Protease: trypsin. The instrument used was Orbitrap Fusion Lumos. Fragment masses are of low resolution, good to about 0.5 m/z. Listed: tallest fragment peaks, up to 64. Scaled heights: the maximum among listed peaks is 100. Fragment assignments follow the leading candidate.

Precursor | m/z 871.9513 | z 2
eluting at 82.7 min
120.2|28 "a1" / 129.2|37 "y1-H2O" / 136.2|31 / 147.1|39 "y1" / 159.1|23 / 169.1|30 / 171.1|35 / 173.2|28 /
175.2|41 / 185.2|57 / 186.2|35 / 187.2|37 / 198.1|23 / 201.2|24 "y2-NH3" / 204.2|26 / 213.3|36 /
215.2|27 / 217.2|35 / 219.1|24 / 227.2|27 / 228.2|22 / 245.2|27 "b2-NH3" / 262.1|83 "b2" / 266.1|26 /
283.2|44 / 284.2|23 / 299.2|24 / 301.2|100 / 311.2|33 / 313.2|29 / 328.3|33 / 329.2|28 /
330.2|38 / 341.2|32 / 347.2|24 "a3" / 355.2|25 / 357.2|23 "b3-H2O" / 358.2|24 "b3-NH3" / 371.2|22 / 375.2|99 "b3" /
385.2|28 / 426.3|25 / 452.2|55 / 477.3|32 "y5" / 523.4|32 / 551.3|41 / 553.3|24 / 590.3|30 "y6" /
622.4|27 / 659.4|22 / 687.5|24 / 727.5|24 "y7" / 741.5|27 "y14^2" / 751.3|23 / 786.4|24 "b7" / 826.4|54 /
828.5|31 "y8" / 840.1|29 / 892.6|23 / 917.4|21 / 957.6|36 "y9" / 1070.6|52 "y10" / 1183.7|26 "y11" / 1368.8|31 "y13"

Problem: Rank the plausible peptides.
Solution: M(+15.99)NIGQILETHLGMAAK
Match probability: 99%

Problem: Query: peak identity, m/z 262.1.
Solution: m/z 262.1, ion b2, the first 2 residues (MN), charge 1+.